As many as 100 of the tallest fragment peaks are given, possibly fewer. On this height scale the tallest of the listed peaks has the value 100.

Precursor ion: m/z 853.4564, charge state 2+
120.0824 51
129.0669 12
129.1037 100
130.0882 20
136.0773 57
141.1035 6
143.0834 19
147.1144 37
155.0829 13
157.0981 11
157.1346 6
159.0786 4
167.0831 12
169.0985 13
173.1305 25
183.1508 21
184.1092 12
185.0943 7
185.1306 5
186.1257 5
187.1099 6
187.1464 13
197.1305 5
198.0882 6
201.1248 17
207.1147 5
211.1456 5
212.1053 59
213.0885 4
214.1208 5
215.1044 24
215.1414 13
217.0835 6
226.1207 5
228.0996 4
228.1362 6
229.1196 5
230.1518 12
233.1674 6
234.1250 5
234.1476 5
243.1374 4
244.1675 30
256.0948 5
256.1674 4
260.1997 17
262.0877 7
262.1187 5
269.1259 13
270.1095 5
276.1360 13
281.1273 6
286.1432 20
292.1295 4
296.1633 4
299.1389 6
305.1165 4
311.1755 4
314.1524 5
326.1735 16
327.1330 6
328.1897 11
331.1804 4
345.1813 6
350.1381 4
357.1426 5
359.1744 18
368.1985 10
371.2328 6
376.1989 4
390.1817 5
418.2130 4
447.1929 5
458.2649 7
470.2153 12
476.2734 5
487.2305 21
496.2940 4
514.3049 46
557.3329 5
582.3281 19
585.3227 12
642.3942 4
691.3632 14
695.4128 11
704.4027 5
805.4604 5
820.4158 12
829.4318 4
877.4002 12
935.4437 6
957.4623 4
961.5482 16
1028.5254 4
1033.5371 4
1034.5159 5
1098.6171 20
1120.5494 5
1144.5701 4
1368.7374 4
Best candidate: none found
Neutral mass: 1704.898 Da

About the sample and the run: Origin (species): Borreliella burgdorferi. The sample: strain: B31; time: stationary phase; method: Q Exactive.